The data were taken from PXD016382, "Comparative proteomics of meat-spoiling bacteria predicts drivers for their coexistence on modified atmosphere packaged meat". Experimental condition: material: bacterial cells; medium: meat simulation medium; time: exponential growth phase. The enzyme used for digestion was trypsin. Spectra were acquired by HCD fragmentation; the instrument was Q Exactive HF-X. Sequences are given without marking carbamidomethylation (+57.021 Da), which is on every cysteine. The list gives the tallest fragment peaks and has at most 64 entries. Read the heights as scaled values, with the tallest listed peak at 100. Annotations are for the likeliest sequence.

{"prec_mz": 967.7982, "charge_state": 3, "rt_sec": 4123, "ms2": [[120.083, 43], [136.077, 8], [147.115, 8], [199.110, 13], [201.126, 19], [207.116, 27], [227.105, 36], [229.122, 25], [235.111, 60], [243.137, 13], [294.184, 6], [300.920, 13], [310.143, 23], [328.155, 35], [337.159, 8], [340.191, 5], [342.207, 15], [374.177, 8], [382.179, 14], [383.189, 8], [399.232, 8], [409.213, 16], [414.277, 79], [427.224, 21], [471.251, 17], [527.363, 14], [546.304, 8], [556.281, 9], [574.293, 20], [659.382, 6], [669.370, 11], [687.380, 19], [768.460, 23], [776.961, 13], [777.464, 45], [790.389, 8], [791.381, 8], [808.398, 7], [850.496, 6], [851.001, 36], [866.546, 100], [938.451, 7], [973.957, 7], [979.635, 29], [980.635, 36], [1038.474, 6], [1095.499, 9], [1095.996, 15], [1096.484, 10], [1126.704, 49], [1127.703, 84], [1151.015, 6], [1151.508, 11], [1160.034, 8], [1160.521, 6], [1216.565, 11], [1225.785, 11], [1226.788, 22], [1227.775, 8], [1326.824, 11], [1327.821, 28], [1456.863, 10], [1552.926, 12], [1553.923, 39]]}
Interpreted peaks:
ion	m/z
imm F	120.083
y1	147.115
a2	201.126
b2	229.122
y2	294.184
b3	342.207
b4	471.251
b8-H2O	938.451
y19++	1095.499
y19++ 13C	1095.996
y20-NH3++	1151.015
y20-NH3++ 13C	1151.508
Possible sequences:
* DIIELQDEANDASDFMESVKEDIFK (0.90)
Modifications: none
Chemical formula: C125H193N29O48S
Error: +15.6 ppm
Precursor neutral mass: 2900.373 Da
Likely also present: AYFPETVFLPEILPGIK, 2+, precursor 967.55. Ions: b2 235.111, b3 382.179, y4 414.277, y5 527.363, b7 808.398, y8 866.546, y9 979.635, y10 1126.704, y12 1326.824, y14 1552.926